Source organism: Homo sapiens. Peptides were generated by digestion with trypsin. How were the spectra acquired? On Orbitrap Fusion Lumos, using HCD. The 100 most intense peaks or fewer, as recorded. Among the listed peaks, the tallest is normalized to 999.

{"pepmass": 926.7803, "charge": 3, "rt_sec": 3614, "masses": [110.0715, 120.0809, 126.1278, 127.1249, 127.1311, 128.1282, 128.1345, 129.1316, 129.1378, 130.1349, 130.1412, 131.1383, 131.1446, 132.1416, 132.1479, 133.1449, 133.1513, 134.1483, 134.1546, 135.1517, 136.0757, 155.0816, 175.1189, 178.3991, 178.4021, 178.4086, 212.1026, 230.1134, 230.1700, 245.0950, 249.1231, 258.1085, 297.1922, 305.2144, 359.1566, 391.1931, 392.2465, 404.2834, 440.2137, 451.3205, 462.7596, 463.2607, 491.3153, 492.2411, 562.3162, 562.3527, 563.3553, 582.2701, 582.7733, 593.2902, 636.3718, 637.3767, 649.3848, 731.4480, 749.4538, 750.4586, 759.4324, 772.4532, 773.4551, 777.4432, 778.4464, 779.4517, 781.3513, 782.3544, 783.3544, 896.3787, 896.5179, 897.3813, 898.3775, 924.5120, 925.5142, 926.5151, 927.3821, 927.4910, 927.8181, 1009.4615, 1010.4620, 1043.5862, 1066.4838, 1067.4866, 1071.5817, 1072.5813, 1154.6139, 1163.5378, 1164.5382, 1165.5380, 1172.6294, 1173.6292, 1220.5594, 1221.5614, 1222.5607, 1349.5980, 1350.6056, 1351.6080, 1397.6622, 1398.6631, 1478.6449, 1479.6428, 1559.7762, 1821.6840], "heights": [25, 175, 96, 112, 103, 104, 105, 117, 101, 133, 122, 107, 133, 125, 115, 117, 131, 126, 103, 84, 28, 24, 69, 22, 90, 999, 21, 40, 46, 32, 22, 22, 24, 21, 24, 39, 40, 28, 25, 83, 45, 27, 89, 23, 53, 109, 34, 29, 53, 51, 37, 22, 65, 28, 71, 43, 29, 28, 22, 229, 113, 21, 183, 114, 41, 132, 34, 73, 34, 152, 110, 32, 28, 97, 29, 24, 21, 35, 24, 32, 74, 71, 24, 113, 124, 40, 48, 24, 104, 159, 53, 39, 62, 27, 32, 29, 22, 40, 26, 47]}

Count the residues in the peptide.
23 residues long.

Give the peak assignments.
m/z 175.1189: y1
m/z 391.1931: y3
m/z 492.2411: y4
m/z 593.2902: y5
m/z 781.3513: y7
m/z 896.3787: y8
m/z 1009.4615: y9
m/z 1066.4838: y10
m/z 1163.5378: y11
m/z 582.2701: y11(2+)
m/z 1220.5594: y12
m/z 1349.5980: y13
m/z 1478.6449: y14
m/z 392.2465: b1
m/z 491.3153: b2
m/z 562.3527: b3
m/z 649.3848: b4
m/z 777.4432: b5
m/z 924.5120: b6
m/z 1071.5817: b7
m/z 1172.6294: b8
m/z 759.4324: b5-H2O
m/z 1154.6139: b8-H2O
m/z 749.4538: a5
m/z 896.5179: a6
m/z 1043.5862: a7
m/z 212.1026: internal GPG
m/z 359.1566: internal TQE
m/z 440.2137: internal PGIDG
m/z 120.0809: Imm-F
m/z 305.2144: intact tag
m/z 126.1278: reporter ion
m/z 127.1249: reporter ion
m/z 127.1311: reporter ion
m/z 128.1282: reporter ion
m/z 128.1345: reporter ion
m/z 129.1316: reporter ion
m/z 129.1378: reporter ion
m/z 130.1349: reporter ion
m/z 130.1412: reporter ion
m/z 131.1383: reporter ion
m/z 131.1446: reporter ion
m/z 132.1416: reporter ion
m/z 132.1479: reporter ion
m/z 133.1449: reporter ion
m/z 133.1513: reporter ion
m/z 134.1483: reporter ion
m/z 134.1546: reporter ion
m/z 135.1517: reporter ion
m/z 563.3553: b3 13C
m/z 750.4586: a5 13C
m/z 778.4464: b5 13C
m/z 779.4517: b5 13C2
m/z 782.3544: y7 13C
m/z 783.3544: y7 13C2
m/z 897.3813: y8 13C
m/z 898.3775: y8 13C2
m/z 925.5142: b6 13C
m/z 926.5151: b6 13C2
m/z 1010.4620: y9 13C
m/z 1067.4866: y10 13C
m/z 1072.5813: b7 13C
m/z 1164.5382: y11 13C
m/z 1165.5380: y11 13C2
m/z 1173.6292: b8 13C
m/z 1350.6056: y13 13C
m/z 1351.6080: y13 13C2

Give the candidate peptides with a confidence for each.
- [TMTpro]-SVASQFFTQEEGPGIDGMTTSER (near certain, 99%)